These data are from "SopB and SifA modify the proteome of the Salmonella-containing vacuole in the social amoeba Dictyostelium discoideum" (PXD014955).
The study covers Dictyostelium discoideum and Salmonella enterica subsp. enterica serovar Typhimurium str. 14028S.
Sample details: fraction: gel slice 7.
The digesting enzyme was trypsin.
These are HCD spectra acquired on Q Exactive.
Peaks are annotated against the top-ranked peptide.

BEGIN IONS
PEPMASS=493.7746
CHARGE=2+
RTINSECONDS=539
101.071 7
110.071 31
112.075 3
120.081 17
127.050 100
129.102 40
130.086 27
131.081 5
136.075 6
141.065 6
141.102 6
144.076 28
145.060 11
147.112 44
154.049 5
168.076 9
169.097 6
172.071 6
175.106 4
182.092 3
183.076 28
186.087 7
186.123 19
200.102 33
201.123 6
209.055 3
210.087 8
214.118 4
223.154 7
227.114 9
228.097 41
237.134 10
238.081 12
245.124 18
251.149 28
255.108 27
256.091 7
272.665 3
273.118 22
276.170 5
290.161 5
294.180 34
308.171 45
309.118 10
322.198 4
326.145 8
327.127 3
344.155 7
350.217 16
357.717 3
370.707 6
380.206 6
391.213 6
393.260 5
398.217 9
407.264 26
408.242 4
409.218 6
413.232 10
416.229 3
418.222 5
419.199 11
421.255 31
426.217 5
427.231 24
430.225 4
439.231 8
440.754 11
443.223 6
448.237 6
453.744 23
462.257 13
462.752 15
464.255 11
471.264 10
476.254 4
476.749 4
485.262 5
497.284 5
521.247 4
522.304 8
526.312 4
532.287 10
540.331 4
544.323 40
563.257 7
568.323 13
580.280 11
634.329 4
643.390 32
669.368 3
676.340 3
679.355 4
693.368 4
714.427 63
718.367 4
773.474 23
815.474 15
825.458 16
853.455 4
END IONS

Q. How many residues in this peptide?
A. Its length is 8 residues.

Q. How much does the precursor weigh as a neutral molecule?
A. (m/z − 1.00728) × 2 = 985.535 Da.

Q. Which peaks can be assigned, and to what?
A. {"immonium H": 110.071, "immonium F": 120.081, "y1-H2O": 129.102, "y1-NH3": 130.086, "a1": 144.076, "y1": 147.112, "b1": 172.071, "a2": 245.124, "b2-H2O": 255.108, "b2-NH3": 256.091, "y4^2": 272.665, "b2": 273.118, "y2-H2O": 276.170, "y2": 294.180, "int AVH": 308.171, "y5^2": 322.198, "b3-H2O": 326.145, "b3-NH3": 327.127, "b3": 344.155, "int VHL": 350.217, "y6^2": 357.717, "int HLF": 398.217, "y3": 407.264, "y7^2": 408.242, "int TAVH": 409.218, "int AVHL": 421.255, "b4": 443.223, "precursor-NH3^2": 485.262, "int VHLF": 497.284, "y4-H2O": 526.312, "y4": 544.323, "b5-NH3": 563.257, "b5": 580.280, "y5": 643.390, "b6-NH3": 676.340, "b6": 693.368, "y6": 714.427, "y7": 815.474}

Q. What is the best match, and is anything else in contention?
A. [Carbamidomethyl]-NTAVHLFK
Probability correct: 0.85
Competing matches: another sequence or form (0.15)